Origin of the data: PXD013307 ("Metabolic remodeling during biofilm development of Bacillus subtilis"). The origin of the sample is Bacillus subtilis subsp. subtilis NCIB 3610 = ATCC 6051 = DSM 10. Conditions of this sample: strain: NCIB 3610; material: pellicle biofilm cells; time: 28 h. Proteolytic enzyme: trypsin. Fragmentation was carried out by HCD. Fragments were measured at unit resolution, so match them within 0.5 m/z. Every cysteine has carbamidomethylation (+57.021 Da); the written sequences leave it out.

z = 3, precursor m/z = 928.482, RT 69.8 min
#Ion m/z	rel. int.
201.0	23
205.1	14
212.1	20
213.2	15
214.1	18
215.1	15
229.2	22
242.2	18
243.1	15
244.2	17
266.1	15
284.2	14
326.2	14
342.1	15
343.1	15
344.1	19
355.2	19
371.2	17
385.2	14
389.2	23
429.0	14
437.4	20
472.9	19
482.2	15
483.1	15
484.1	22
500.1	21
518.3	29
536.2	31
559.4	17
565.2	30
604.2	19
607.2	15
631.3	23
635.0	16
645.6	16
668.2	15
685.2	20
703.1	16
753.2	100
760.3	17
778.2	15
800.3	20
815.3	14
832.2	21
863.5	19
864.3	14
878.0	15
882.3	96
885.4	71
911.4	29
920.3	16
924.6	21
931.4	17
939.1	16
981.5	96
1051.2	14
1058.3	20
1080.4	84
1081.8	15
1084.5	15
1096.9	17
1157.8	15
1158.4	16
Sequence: MPPSSNAFVPSVAGLIMGGHVVM(+15.99)DLLK
Match confidence: medium, 75%
Alternative assignments: MPPSSNAFVPSVAGLIM(+15.99)GGHVVMDLLK (very low, 15%)
Protein match: tRNA threonylcarbamoyladenosine dehydratase (tcdA, O32037)
Location: 218-244
Protein's organism: Bacillus subtilis
Precursor neutral mass: 2782.424 Da
Identified fragments (top candidate): a2 201.0 | b2 229.2 | b3 326.2 | y3-H2O 355.2 | b5-H2O 482.2 | b5 500.1 | b7-NH3 668.2 | b7 685.2 | b8-NH3 or y7-H2O 815.3 | b8 832.2 | b9 931.4 | y10 1084.5